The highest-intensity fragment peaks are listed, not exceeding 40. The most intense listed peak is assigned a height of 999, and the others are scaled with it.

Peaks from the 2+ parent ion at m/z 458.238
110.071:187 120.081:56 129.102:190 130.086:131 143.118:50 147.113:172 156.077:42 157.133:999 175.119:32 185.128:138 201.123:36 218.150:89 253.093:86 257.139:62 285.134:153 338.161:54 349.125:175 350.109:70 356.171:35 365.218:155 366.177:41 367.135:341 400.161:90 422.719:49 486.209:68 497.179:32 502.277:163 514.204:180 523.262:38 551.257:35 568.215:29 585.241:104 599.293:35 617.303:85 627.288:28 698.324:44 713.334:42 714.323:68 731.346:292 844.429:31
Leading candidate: ALNDHFAK
Confidence: very strong, 99%
Mods: none | Calculated mass: 914.4610 Da | Backbone bonds with an ion: 7 of 7 | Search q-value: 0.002 | Protein match: Glyceraldehyde-3-phosphate dehydrogenase (A3FMH0) | Residues: 304-311 | Species: Beta vulgaris | Measured neutral mass: 914.461 Da | Cleavage: one end was not made by the enzyme
Identified fragments:
147.113: y1
218.150: y2
365.218: y3
502.277: y4
617.303: y5
731.346: y6
366.177: y6++
844.429: y7
422.719: y7++
185.128: b2
551.257: b5
698.324: b6
129.102: y1-H2O
130.086: y1-NH3
201.123: y2-NH3
599.293: y5-H2O
713.334: y6-H2O
714.323: y6-NH3
157.133: a2
523.262: a5
253.093: internal DH
257.139: internal HF-CO
285.134: internal HF
356.171: internal HFA
367.135: internal NDH
400.161: internal DHF
514.204: internal NDHF
110.071: imm. H
120.081: imm. F

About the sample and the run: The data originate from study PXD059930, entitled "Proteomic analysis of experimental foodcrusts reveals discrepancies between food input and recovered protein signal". Proteolytic enzyme: trypsin. Fragment spectra were generated by HCD and measured on Orbitrap Fusion.